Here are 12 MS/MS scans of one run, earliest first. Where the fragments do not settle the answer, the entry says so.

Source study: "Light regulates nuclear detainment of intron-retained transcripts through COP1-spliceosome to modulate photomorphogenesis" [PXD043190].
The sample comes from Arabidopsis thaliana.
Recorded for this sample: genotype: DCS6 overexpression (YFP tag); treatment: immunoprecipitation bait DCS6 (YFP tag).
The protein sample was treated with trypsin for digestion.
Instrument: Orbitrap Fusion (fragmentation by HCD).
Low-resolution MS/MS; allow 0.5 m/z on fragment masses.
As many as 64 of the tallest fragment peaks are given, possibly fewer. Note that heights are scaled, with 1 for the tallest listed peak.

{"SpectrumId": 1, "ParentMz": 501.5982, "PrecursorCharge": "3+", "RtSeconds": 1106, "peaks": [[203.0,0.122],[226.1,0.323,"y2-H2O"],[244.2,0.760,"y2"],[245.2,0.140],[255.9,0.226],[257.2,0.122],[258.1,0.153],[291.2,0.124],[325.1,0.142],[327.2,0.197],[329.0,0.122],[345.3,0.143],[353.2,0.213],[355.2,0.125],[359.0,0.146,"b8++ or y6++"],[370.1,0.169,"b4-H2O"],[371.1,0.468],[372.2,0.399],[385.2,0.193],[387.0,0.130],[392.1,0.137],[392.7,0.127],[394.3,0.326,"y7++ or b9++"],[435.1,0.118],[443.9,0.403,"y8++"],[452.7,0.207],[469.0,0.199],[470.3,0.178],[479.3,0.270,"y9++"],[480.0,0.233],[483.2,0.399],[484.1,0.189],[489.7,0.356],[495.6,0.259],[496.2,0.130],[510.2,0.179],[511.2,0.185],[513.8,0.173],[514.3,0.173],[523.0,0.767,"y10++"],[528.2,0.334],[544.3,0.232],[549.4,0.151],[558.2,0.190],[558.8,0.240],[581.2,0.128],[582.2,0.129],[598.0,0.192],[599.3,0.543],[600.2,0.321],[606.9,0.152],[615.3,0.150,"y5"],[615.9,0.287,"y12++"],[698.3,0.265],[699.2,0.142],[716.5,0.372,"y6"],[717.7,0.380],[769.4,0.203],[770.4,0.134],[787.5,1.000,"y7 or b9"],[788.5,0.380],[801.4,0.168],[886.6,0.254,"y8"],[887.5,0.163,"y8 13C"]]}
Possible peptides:
1. QGSDASAVATDKKPK - very strong, 99%

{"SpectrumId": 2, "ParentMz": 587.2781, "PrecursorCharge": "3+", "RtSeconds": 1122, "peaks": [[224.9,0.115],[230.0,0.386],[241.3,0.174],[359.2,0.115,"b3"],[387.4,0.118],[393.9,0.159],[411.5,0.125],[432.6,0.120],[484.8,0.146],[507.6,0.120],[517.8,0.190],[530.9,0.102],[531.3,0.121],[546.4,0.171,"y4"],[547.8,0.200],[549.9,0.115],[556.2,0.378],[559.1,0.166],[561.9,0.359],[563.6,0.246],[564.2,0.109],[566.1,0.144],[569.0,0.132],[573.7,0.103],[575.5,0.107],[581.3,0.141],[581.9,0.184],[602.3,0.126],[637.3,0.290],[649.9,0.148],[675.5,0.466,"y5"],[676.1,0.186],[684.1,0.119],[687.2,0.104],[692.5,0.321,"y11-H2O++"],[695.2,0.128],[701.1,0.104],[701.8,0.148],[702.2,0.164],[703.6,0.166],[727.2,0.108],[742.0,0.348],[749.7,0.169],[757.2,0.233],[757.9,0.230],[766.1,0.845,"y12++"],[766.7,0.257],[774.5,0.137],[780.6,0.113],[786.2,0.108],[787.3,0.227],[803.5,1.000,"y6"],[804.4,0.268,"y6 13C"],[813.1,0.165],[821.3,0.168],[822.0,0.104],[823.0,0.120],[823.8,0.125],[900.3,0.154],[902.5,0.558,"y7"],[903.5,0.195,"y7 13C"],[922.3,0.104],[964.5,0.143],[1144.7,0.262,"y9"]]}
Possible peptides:
1. TQEEQNQVQENERK - very strong, 99%

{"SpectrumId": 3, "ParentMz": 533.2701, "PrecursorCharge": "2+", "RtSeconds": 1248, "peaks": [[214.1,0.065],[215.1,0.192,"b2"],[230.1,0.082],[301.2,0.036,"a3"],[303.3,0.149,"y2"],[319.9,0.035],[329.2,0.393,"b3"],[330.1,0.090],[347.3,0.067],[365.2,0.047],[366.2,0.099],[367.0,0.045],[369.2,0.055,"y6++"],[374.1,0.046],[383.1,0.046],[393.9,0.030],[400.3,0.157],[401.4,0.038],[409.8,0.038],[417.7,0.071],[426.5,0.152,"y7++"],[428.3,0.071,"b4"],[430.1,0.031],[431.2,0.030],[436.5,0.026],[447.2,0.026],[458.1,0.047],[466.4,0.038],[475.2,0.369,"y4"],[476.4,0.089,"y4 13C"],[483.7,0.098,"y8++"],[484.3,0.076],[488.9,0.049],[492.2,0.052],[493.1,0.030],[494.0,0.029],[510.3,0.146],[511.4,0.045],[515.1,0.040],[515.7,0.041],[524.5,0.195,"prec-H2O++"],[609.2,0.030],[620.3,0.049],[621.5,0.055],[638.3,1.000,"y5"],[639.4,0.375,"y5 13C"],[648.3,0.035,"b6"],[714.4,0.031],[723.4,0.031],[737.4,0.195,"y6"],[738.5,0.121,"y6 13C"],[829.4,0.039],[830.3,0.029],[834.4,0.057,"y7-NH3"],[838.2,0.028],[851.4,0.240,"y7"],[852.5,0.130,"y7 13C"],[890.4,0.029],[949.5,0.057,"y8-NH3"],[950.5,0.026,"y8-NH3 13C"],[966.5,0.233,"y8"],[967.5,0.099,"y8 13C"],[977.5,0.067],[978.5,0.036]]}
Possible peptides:
1. VDNVYGDRK - very strong, 99%

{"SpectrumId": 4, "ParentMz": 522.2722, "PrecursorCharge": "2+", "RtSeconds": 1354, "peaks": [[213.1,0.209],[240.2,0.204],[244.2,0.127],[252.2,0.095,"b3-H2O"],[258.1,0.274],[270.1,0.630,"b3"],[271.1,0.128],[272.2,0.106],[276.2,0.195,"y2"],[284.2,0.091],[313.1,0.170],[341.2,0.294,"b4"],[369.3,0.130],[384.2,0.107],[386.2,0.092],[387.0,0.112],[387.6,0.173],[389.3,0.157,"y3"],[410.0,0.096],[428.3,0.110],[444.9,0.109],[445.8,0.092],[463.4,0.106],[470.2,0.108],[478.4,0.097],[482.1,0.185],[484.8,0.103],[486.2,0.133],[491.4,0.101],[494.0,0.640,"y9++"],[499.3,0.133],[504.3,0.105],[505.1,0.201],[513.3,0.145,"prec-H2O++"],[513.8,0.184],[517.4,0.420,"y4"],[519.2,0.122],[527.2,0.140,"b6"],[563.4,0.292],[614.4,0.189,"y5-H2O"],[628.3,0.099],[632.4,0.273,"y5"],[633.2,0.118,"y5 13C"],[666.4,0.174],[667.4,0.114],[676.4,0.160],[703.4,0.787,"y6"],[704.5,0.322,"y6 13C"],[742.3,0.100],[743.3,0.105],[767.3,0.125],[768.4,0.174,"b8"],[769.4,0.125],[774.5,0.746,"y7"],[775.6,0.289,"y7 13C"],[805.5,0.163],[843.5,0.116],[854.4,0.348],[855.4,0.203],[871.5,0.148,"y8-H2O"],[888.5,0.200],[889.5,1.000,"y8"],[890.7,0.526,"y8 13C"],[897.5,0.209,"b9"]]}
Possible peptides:
1. GPDAADKLEK - very strong, 99%

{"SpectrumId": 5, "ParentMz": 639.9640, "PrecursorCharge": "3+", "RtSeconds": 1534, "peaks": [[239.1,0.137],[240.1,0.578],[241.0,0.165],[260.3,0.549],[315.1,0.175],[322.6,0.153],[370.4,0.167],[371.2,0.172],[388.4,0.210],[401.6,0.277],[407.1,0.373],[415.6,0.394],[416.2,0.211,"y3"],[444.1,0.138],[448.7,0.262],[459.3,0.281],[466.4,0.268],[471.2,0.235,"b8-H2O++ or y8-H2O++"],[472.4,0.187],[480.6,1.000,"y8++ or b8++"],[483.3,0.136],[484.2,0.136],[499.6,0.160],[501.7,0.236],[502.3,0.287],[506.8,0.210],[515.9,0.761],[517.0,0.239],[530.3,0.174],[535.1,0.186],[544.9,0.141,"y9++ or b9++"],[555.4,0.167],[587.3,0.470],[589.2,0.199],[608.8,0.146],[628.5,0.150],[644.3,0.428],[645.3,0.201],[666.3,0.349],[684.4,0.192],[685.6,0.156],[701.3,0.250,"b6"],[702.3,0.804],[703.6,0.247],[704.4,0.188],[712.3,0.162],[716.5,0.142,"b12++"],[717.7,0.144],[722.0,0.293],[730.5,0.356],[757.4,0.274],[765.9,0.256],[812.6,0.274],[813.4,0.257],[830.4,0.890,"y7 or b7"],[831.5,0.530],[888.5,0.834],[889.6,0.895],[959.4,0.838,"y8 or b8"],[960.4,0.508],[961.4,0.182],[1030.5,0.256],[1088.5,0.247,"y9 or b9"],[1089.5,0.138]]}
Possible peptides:
1. NGWFPVEEEMDPAQIR - strong, 90%

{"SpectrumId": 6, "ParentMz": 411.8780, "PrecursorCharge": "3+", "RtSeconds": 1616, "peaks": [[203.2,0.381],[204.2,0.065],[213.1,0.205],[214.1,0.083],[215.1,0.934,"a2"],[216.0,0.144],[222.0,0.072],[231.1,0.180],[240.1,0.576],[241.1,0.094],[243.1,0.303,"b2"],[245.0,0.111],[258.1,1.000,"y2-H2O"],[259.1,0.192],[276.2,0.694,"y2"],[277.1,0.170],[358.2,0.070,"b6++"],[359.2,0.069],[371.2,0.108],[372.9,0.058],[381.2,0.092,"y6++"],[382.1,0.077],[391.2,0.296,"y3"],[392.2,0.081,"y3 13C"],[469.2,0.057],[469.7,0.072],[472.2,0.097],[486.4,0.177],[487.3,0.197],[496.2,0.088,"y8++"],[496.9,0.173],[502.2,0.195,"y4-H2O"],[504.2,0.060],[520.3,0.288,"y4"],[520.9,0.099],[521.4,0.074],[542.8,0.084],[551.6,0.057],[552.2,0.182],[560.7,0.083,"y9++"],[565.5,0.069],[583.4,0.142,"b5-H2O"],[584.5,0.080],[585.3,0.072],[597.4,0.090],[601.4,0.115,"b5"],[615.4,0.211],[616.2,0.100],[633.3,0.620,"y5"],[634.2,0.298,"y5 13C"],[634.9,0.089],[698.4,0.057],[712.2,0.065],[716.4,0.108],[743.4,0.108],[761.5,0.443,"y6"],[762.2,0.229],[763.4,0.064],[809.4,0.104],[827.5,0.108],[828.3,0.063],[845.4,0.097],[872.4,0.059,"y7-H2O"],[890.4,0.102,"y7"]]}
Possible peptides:
1. LETEKLEDEK - very strong, 99%

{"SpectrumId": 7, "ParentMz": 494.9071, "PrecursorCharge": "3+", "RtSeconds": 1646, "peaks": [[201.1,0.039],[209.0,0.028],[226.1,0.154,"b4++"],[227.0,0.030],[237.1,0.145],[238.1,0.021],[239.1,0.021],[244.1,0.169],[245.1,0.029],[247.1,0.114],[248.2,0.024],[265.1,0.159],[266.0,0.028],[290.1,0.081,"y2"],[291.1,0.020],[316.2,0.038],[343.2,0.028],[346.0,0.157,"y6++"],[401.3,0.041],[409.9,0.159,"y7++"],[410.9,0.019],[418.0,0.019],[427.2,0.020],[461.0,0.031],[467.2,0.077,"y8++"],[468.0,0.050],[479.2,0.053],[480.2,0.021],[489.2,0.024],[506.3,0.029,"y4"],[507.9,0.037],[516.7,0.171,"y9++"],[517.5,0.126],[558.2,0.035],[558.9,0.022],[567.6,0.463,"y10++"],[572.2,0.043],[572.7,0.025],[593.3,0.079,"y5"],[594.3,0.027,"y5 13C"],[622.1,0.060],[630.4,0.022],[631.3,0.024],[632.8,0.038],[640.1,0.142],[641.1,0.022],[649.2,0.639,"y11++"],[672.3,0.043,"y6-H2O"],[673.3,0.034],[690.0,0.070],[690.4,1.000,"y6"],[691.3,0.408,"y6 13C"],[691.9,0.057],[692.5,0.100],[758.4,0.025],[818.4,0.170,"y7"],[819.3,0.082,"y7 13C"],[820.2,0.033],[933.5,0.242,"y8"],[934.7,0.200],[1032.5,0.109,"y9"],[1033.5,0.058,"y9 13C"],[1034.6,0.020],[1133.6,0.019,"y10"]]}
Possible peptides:
1. SVYTVDKPSSEDR - very strong, 99%

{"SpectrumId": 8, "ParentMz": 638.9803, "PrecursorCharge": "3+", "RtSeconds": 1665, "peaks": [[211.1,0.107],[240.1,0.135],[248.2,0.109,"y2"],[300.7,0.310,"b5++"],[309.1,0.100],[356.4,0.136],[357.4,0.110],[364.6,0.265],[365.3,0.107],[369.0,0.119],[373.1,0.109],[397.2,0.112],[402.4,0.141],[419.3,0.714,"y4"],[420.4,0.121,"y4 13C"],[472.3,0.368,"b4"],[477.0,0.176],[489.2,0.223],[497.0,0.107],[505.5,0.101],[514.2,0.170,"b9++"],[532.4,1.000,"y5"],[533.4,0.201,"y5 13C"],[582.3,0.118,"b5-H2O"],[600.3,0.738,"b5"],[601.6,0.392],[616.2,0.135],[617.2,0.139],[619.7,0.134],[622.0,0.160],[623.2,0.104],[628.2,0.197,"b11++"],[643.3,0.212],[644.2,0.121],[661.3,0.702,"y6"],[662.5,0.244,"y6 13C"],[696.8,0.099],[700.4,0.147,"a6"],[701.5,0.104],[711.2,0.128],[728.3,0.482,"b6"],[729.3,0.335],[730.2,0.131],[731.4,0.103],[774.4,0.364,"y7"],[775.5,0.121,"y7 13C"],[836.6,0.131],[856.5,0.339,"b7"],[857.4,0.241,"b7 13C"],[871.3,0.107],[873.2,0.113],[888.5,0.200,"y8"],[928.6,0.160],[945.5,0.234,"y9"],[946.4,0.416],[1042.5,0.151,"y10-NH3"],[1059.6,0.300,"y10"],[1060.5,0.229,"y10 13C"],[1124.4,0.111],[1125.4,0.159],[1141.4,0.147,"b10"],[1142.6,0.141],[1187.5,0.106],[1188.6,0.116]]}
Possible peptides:
1. ARDEQQQNGNLELGNTK - very strong, 99%

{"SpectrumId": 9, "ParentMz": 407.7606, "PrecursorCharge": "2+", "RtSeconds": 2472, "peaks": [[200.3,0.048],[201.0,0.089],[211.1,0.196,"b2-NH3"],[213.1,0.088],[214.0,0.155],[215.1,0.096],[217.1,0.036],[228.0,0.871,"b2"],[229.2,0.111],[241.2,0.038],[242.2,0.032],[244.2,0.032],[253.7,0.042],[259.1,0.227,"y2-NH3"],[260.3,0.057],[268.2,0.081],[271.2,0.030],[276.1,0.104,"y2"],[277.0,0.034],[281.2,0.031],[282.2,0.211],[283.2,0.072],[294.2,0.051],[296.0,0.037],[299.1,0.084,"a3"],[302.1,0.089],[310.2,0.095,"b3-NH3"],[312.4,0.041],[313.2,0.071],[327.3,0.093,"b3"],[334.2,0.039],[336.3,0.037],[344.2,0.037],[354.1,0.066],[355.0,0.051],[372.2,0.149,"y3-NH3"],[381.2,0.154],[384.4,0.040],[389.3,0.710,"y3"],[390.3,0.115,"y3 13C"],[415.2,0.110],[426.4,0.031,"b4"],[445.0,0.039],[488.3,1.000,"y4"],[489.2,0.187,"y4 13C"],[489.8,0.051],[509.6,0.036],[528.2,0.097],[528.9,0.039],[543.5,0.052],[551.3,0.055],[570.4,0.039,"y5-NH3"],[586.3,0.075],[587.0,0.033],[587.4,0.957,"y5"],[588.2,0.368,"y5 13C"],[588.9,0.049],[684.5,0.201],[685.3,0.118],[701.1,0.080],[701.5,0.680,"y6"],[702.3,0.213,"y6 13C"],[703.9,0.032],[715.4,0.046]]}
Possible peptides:
1. LNVVLTR - very strong, 99%

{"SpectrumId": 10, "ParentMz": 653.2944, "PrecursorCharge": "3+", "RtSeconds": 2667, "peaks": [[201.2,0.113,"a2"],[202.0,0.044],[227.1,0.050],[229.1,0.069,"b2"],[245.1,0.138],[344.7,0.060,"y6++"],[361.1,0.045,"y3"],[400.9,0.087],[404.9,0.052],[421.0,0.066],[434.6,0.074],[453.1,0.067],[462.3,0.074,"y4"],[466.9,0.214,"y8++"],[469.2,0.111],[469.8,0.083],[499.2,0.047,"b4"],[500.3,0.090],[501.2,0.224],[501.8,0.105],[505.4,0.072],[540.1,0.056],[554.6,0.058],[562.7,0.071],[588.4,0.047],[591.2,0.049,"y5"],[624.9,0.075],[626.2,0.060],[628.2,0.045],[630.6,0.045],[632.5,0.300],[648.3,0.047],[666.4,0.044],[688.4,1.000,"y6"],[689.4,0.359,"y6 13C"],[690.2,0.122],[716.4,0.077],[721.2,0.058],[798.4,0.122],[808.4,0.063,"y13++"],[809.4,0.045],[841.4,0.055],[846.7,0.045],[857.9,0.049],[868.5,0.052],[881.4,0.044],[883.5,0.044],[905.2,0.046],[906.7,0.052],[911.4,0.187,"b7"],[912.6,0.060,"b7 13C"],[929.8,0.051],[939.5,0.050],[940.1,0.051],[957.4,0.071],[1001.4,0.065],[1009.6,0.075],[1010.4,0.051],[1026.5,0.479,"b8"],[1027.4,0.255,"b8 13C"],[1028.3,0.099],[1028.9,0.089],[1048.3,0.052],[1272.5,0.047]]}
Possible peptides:
1. DLNRPWEDPM[+15.9949]PETGER - very strong, 99%

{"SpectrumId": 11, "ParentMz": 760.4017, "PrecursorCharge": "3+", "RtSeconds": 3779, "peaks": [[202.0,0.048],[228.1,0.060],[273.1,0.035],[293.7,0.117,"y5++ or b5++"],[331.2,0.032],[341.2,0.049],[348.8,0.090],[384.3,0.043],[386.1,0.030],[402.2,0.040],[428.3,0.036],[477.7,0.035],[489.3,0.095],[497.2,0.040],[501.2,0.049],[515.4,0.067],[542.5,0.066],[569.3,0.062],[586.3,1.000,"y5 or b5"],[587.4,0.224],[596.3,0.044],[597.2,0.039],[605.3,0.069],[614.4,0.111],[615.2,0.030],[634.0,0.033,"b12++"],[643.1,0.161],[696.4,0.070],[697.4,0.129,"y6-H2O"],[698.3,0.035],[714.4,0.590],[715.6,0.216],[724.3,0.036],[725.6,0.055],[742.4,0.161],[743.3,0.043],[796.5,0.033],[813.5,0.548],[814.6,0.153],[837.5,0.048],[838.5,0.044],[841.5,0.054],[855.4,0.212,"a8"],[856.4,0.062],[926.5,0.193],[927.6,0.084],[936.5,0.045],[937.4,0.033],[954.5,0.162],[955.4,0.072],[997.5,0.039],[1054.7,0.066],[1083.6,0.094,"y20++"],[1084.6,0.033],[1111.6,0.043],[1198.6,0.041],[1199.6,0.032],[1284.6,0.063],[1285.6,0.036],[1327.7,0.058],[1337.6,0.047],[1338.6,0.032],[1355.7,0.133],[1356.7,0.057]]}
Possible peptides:
1. LQQESTPVKPSAGLKEHSSQK - moderate, 75%
2. none of these - very weak, 25%

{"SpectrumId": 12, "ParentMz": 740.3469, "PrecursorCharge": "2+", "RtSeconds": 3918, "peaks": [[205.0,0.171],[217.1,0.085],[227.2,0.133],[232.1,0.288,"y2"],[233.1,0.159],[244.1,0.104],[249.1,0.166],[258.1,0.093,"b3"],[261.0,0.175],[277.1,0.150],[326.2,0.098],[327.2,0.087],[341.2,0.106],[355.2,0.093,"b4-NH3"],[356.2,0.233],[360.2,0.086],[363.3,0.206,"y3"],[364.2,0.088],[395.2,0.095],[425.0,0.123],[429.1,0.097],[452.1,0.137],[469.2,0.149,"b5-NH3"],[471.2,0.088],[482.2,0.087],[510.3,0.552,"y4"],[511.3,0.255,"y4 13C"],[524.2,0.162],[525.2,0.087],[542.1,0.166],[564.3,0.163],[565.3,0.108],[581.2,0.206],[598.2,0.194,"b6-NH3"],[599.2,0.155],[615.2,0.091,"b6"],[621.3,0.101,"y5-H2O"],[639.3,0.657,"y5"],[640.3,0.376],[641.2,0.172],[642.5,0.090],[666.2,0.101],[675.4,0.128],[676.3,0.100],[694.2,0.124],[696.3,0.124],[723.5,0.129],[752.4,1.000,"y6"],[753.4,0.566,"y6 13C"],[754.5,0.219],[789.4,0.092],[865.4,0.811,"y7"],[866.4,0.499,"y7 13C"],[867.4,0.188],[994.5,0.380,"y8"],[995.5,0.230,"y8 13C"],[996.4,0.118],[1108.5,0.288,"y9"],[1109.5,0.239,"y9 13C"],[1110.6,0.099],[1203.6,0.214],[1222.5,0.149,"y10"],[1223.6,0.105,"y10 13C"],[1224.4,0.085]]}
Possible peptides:
1. GEANNELLEFMGR - very strong, 99%